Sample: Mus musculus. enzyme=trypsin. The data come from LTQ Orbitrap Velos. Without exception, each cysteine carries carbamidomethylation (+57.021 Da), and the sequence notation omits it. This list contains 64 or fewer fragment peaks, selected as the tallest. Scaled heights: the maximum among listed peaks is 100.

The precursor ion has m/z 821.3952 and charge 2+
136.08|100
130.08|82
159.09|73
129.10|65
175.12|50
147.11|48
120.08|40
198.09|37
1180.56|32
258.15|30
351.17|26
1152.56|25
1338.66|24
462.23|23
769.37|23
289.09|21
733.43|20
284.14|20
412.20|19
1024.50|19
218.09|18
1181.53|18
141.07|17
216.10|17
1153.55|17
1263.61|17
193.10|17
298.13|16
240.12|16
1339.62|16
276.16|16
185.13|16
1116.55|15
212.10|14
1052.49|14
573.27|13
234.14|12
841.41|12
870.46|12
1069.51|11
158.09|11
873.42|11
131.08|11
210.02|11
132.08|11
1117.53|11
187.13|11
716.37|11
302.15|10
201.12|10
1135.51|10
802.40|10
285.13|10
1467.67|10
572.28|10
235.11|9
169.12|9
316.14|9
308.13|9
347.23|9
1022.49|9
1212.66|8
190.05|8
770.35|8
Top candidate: ASGYFSRPWQWEK
Conf.: high, 99%
Modified residues: none | Formula: C78H104N20O20 | Error: +1.4 ppm | Intensity explained: 45% | Bond coverage: 8 of 12 | From protein: Serine hydrolase RBBP9 (Rbbp9, O88851) | Position in protein: 110-122 | Neutral mass: 1640.776 Da
Peaks accounted for: 147.11 y1+ | 276.16 y2+ | 462.23 y3+ | 873.42 y6+ | 1116.55 y8+ | 1263.61 y9+ | 216.10 b3+ | 769.37 b7+ | 1052.49 b9+ | 1180.56 b10+ | 258.15 y2-H2O+ | 572.28 y4-H2O+ | 573.27 y4-NH3+ | 198.09 b3-H2O+ | 131.08 a2+ | 1024.50 a9+ | 284.14 int. PW | 308.13 int. SGY | 412.20 int. PWQ | 120.08 imm F | 136.08 imm Y | 159.09 imm W